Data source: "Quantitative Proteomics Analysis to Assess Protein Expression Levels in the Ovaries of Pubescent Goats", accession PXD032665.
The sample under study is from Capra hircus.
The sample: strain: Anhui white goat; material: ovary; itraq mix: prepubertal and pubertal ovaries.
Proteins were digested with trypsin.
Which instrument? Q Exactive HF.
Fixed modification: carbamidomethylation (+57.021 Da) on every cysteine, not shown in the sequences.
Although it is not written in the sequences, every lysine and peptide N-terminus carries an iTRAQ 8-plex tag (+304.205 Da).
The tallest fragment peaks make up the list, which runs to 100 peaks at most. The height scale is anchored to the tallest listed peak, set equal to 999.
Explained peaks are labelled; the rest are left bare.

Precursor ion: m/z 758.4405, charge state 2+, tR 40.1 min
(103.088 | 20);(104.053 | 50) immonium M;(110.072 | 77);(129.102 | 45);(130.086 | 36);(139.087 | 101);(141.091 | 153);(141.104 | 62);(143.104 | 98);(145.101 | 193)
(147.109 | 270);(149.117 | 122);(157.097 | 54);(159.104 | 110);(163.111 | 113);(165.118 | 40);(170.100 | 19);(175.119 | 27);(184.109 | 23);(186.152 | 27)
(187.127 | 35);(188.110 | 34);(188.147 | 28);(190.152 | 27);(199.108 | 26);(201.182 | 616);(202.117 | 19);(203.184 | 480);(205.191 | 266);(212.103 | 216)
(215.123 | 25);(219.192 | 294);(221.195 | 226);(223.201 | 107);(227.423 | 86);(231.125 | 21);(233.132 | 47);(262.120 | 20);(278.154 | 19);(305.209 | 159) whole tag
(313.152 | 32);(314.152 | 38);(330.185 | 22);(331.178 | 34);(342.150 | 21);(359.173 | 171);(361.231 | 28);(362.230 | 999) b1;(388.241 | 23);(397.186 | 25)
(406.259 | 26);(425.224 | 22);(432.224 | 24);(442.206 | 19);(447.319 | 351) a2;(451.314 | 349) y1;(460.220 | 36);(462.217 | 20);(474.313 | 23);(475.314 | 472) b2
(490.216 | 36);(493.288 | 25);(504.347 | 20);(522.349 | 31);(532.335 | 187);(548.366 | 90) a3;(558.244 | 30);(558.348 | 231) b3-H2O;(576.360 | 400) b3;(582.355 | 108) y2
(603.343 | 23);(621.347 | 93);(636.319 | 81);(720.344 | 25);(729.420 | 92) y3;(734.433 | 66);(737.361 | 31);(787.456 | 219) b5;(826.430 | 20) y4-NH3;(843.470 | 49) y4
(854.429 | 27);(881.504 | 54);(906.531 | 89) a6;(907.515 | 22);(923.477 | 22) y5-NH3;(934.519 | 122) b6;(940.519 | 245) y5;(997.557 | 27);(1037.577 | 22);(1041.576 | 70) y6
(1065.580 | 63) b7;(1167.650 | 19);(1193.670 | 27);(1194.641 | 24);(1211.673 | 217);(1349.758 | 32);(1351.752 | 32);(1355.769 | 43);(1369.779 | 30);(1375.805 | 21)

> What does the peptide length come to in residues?
8 residues.

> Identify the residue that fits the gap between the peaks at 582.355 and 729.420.
Difference 147.065, in line with phenylalanine (F) (residue mass 147.068).

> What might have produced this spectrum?
GITPNFMK - 0.99

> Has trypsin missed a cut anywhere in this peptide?
No missed cleavages.

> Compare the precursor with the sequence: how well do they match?
With a calculated m/z of 758.4443, the error comes to -5.0 ppm.